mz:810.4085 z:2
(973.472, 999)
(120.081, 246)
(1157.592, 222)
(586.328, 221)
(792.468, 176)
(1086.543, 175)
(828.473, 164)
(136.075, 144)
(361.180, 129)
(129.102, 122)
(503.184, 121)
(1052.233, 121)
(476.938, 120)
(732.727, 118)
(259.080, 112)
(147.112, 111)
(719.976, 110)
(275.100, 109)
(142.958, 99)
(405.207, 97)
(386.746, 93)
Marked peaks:
immonium Y	136.075
b2-H2O	275.100
y3	361.180
y8	973.472
y9	1086.543
y10	1157.592
Peptide matches:
  EYGIALPC[Propionamide]LLDADR [35%]
Observed mass: 1618.802 Da

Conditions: The material is from Mus musculus. Sample details: strain: Pkd1 flox/flox; Pax8rtTA; TetOCre; material: primary kidney cell culture; extract: anti-Anks3 immunoprecipitate, 75 kDa gel band. Digestion: trypsin. Analysis was carried out on Q Exactive Plus.